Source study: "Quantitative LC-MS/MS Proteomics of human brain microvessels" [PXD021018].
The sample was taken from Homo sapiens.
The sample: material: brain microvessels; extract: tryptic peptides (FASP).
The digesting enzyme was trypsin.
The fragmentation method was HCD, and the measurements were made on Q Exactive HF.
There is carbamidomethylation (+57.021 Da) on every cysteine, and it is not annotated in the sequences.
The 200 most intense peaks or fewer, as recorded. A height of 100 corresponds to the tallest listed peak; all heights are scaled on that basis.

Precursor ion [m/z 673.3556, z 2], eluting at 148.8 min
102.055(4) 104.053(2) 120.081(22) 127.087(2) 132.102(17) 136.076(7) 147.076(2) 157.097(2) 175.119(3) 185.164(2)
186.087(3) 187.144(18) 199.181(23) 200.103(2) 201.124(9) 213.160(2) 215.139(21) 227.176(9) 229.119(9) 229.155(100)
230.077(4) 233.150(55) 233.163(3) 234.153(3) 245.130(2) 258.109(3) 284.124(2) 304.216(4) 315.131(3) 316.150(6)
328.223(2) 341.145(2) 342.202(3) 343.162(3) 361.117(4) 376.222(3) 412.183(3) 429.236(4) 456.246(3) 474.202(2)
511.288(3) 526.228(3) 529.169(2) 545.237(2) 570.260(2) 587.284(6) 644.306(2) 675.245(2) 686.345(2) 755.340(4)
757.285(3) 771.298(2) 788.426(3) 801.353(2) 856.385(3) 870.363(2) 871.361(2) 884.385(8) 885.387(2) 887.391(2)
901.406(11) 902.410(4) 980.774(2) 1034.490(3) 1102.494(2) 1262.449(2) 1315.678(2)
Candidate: IIDNMGQEVITL - near certain
Mods: none
Chemical formula: C58H100N14O20S
Precursor error: +0.6 ppm
Share of listed intensity explained: 43%
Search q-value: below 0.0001
Precursor neutral mass: 1344.697 Da
Specificity: one end was not made by the enzyme
Order taken from the database: Q7-E8, V9-I10
Ions assigned: y2 = 233.15 | a2 = 199.18 | y2-H2O = 215.14 | y1 = 132.10 | b8 = 901.41 | b2 = 227.18 | b8-NH3 = 884.39 | b5 = 587.28 | b8 isotope = 902.41 | E immonium = 102.06 | b7-NH3 = 755.34 | DNM internal = 361.12 | GQE internal = 315.13 | y2 isotope = 234.15 | b4 = 456.25 | IDN internal = 343.16 | b3 = 342.20 | b6 = 644.31 | IDNM internal = 474.20 | b5-NH3 = 570.26 | M immonium = 104.05 | y3-H2O = 328.22 | b8-NH3 isotope = 885.39